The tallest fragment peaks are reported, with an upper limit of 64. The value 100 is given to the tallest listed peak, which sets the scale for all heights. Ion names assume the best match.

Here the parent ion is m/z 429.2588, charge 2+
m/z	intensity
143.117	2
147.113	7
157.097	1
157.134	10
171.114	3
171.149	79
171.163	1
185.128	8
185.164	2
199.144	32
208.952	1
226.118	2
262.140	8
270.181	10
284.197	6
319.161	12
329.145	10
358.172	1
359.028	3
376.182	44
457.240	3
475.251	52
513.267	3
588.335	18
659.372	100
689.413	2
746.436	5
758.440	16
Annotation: 147.113 = y_1, 262.140 = y_2, 319.161 = y_3, 376.182 = y_4, 475.251 = y_5, 588.335 = y_6, 659.372 = y_7, 758.440 = y_8, 199.144 = b_2, 270.181 = b_3, 358.172 = y_4-H2O, 457.240 = y_5-H2O, 171.149 = a_2, 143.117 = VA-CO internal, 157.097 = VG internal, 157.134 = AI-CO internal, 171.114 = VA internal, 185.128 = AI internal, 284.197 = VAI internal, 329.145 = VGGD internal
Candidate: VVAIVGGDK
Estimated probability: 99%
Elemental formula: C38H68N10O12
Monoisotopic mass: 856.5018 Da
Bonds covered: 8 of 8
Protein: Phosphate-binding protein (pstS, Q6MMH3)
Organism: Bdellovibrio bacteriovorus
Neutral mass: 856.503 Da

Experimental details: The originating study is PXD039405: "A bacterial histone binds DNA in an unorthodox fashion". Conditions of this sample: organism: Bdellovibrio bacteriovorus; material: cells; extract: whole cell extract; method: Q Exactive, HCD, 120 min gradient. Protease: trypsin. The data were collected using HCD fragmentation.